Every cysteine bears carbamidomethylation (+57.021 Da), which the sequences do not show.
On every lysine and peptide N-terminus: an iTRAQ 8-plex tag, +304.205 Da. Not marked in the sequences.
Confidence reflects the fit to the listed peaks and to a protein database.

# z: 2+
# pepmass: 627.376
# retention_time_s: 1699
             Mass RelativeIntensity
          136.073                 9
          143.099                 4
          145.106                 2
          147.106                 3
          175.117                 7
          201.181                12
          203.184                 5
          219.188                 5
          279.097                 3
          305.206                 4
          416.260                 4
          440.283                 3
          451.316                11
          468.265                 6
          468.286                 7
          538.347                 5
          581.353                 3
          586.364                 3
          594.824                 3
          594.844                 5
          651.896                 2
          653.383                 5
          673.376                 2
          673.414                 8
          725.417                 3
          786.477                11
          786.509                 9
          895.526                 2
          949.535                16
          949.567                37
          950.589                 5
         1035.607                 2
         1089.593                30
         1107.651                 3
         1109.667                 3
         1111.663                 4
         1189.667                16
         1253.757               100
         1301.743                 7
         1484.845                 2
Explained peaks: 175.117: y(1) +R; 416.260: y(4) +GIA; 586.364: y(6) +GL; 786.477: y(8) +LS; 581.353: b(2) +YL; 725.417: b(4) +SG; 895.526: b(6) +LG; 440.283: a(1); 136.073: Y immonium
Likeliest peptide: YLSGLGIAR [0.90]
PTMs: only the fixed ones | Calculated mass: 1252.7446 Da | Matched intensity: 12% | Precursor neutral mass: 1252.737 Da

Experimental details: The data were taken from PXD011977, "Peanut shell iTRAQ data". The sample was sourced from Arachis hypogaea. The sample: run type: fraction series; material: shell; extract: high-pH reversed-phase peptide fraction; itraq channels: mixed treatment conditions. Proteolysis was carried out with trypsin. Spectrometer: TripleTOF 5600.